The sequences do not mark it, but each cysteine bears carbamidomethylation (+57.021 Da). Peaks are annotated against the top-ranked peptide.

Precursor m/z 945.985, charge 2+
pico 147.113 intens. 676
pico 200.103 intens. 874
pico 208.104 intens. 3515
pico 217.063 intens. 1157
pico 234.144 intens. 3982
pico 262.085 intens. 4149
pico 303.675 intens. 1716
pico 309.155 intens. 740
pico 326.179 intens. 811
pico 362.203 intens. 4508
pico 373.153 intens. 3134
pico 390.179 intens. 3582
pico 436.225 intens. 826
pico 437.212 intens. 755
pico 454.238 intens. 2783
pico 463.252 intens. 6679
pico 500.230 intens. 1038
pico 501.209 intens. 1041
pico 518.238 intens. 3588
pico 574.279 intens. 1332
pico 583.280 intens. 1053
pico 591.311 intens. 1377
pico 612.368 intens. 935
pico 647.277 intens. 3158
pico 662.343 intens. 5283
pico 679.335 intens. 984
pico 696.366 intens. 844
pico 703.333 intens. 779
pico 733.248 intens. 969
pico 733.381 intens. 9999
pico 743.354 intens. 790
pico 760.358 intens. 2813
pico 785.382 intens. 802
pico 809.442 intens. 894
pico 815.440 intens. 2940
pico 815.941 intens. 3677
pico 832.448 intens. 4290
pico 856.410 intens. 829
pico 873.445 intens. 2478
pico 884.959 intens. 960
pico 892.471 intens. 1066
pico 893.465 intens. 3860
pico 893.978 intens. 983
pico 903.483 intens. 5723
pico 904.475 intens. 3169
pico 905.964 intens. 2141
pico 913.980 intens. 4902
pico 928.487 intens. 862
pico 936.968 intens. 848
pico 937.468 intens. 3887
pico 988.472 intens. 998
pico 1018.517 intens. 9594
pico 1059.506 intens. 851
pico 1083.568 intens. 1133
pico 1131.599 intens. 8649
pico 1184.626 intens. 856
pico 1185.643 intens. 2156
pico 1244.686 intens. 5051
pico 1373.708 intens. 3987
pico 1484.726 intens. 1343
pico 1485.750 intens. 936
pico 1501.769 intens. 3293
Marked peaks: 147.113 = y1, 234.144 = y2, 362.203 = y4, 463.252 = y5, 591.311 = y6, 662.343 = y7, 733.381 = y8, 832.448 = y9, 903.483 = y10, 1018.517 = y11, 1131.599 = y12, 1244.686 = y13, 1373.708 = y14, 1501.769 = y15, 815.440 = y16++, 262.085 = b2, 390.179 = b3, 518.238 = b4, 647.277 = b5, 760.358 = b6, 873.445 = b7, 988.472 = b8, 1059.506 = b9, 574.279 = y6-NH3, 326.179 = b3-CH4SO, 373.153 = b3-NH3, 454.238 = b4-CH4SO, 500.230 = b4-H2O, 501.209 = b4-NH3, 583.280 = b5-CH4SO, 696.366 = b6-CH4SO, 809.442 = b7-CH4SO, 856.410 = b7-NH3, 785.382 = b15-NH3++, 913.980 = precursor-CH4SO++, 936.968 = precursor-H2O++, 937.468 = precursor-NH3++, 200.103 = internal AQ, 815.941 = y16++ isotope
Top hit: M[Oxidation]NKQELIDAVAAQTGASK
Chance of being right: 0.99
Formula: C78H135N23O29S
Monoisotopic mass: 1889.9517 Da
Intensity explained: 79%
Bonds covered: 15 of 17
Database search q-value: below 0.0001
Order not fixed by the main ion series: M1-N2, G15-A16

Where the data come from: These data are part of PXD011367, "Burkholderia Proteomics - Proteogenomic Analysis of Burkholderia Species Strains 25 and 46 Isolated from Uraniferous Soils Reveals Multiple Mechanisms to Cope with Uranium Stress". The sample was taken from Burkholderia sp. H5.7(2011). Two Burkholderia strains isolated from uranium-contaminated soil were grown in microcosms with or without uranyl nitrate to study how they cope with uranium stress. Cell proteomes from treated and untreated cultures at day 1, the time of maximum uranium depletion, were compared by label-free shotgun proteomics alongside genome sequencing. The sample: strain: SRS-46; genome: SAMN08567954; material: cells; treatment: uranyl nitrate; dose: 1000 µM uranium; time: 1 day; medium: 4 M medium with 0.04% yeast extract. The digestion used trypsin. The instrument in this experiment was Q Exactive.